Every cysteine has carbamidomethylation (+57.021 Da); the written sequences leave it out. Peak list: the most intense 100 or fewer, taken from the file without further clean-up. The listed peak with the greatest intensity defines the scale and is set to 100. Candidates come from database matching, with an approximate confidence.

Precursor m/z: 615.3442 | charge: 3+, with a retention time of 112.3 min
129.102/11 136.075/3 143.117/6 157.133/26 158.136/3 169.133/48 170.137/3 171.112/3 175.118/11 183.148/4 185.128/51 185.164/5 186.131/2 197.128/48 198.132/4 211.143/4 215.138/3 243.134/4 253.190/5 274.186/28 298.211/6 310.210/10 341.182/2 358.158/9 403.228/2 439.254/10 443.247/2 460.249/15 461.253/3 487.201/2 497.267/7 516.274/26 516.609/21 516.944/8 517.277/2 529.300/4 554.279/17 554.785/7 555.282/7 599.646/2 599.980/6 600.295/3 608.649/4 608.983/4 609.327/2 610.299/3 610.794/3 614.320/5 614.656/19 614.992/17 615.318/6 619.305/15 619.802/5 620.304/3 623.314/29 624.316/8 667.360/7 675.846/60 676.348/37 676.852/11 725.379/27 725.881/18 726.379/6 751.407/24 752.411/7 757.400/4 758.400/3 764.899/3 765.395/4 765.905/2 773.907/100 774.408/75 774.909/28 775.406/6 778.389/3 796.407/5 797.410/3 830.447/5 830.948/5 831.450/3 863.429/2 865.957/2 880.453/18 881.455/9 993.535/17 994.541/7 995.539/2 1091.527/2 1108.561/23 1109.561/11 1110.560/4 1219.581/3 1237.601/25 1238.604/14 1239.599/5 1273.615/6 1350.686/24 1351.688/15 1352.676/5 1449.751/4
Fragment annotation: 175.118 (y1 +R); 274.186 (y2 +V); 403.228 (y3 +E); 460.249 (y4 +G); 623.314 (y5 +Y); 751.407 (y6 +K); 880.453 (y7 +E); 993.535 (y8 +L); 497.267 (y8++); 1108.561 (y9 +D); 1237.601 (y10 +E); 619.305 (y10++); 1350.686 (y11 +I); 675.846 (y11++); 1449.751 (y12 +V); 725.379 (y12++); 773.907 (y13++ +P); 516.274 (y13+++); 830.447 (y14++ +I); 185.128 (b2 +LA); 298.211 (b3 +I); 863.429 (y7-NH3); 1091.527 (y9-NH3); 1219.581 (y10-H2O); 610.299 (y10-H2O++); 764.899 (y13-H2O++); 765.395 (y13-NH3++); 157.133 (a2); 169.133 (int(PV-CO)); 183.148 (int(IP-CO)); 197.128 (int(PV)); 211.143 (int(IP)); 215.138 (int(IE-CO)); 243.134 (int(IE)); 310.210 (int(IPV)); 358.158 (int(IED)); 439.254 (int(PVIE)); 487.201 (int(EDLE)); 554.279 (int(PVIED)); 667.360 (int(PVIEDL)); 136.075 (Imm-Y); 158.136 (a2 iso1); 170.137 (int(PV-CO) iso1); 186.131 (b2 iso1); 198.132 (int(PV) iso1); 461.253 (y4 iso1); 516.609 (y13+++ iso1); 516.944 (y13+++ iso2); 517.277 (y13+++ iso3); 555.282 (int(PVIED) iso1); 619.802 (y10++ iso1); 620.304 (y10++ iso2); 624.316 (y5 iso1); 676.348 (y11++ iso1); 676.852 (y11++ iso2); 725.881 (y12++ iso1); 726.379 (y12++ iso2); 752.411 (y6 iso1); 774.408 (y13++ iso1); 774.909 (y13++ iso2); 775.406 (y13++ iso3); 830.948 (y14++ iso1); 831.450 (y14++ iso2); 881.455 (y7 iso1); 994.541 (y8 iso1); 995.539 (y8 iso2); 1109.561 (y9 iso1); 1110.560 (y9 iso2); 1238.604 (y10 iso1); 1239.599 (y10 iso2); 1351.688 (y11 iso1)
Best match: LAIPVIEDLEKYGEVR
Posterior probability: 99%
Elemental formula: C84H138N20O26
Monoisotopic mass: 1843.0091 Da
Cleavages seen: 14 of 15
Source protein: Membrane serine protease Do (BATR1942_18270, A0ABN3ZEK9)
Protein positions: 276-291

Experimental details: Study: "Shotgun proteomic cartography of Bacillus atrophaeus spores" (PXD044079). Organism(s): Bacillus atrophaeus ATCC 9372. Sample details: strain: ATCC 9372; material: spores; extract: SDS-PAGE single band, trypsin digest. The proteins underwent trypsin digestion. Measurements were performed with Q Exactive HF as the instrument.